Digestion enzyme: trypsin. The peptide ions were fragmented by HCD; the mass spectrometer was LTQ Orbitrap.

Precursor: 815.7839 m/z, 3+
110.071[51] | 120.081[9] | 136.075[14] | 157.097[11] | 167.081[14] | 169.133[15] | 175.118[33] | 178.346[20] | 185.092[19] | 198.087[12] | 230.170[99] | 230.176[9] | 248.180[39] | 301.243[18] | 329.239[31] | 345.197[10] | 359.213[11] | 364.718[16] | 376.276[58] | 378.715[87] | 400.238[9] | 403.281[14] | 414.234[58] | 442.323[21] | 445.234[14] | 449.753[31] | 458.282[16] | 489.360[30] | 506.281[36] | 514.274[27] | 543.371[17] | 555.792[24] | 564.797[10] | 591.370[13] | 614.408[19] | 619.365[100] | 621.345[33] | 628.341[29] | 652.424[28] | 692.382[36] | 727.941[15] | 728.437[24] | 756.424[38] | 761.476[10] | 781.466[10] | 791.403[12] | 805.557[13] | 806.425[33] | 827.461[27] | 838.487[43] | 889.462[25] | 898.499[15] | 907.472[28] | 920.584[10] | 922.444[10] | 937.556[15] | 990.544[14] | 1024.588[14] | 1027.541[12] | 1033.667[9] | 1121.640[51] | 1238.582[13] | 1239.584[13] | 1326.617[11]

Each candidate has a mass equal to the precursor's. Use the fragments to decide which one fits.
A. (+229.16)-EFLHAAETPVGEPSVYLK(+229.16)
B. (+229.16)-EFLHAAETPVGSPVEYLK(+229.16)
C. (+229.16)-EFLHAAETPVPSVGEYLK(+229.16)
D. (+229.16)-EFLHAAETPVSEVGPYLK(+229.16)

Candidate C, (+229.16)-EFLHAAETPVPSVGEYLK(+229.16). b and y ion matches: 16 for A, 17 for B, 20 for C and 16 for D.

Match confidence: 99%
Fragment matches: {"376.28": "y1", "489.36": "y2", "652.42": "y3", "781.47": "y4", "838.49": "y5", "937.56": "y6", "1024.59": "y7", "1121.64": "y8", "359.21": "b1", "506.28": "b2", "619.37": "b3", "756.42": "b4", "378.72": "b4++", "827.46": "b5", "414.23": "b5++", "898.50": "b6", "449.75": "b6++", "1027.54": "b7", "514.27": "b7++", "564.80": "b8++", "555.79": "b8-H2O++", "591.37": "a3", "157.10": "int(VG)", "167.08": "int(PS-H2O)", "185.09": "int(PS)", "110.07": "immonium H", "120.08": "immonium F", "136.08": "immonium Y", "230.17": "intact tag"}